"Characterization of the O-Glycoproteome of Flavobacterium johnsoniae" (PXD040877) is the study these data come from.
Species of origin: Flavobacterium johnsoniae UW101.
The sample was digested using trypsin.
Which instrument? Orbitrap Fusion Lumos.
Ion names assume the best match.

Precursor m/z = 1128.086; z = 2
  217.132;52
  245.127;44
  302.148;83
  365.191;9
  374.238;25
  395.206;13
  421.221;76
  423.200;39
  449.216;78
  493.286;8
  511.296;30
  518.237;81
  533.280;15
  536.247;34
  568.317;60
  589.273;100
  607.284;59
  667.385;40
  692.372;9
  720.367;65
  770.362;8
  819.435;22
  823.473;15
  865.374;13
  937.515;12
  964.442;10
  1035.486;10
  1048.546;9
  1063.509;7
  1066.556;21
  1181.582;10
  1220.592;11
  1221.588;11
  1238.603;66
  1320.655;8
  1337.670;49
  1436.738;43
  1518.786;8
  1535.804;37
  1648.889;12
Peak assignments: y4 = 374.24 | y5 = 511.30 | y6 = 568.32 | y7 = 667.39 | y9 = 823.47 | y10 = 937.52 | y11 = 1066.56 | y12 = 1181.58 | y13 = 1238.60 | y14 = 1337.67 | y15 = 1436.74 | y16 = 1535.80 | y17 = 1648.89 | b2 = 245.13 | b3 = 302.15 | b4 = 449.22 | b5 = 536.25 | b6 = 607.28 | b7 = 720.37 | b8 = 819.44 | y11-H2O = 1048.55 | y13-H2O = 1220.59 | y13-NH3 = 1221.59 | y14-NH3 = 1320.66 | y16-NH3 = 1518.79 | b5-H2O = 518.24 | b6-H2O = 589.27 | a2 = 217.13 | a4 = 421.22 | a7 = 692.37 | internal-GHGL = 365.19
Top candidate: [+26.0157]-AFGFSAIVVVGDENGVVGHGLGK - fairly confident
Modifications: an acetaldehyde adduct on the N-terminus | Theoretical neutral mass: 2254.1746 Da | Bond coverage: 17 of 22 | Source protein: Small ribosomal subunit protein uS5 (rpsE, A5FN04) | Taxon: Flavobacterium johnsoniae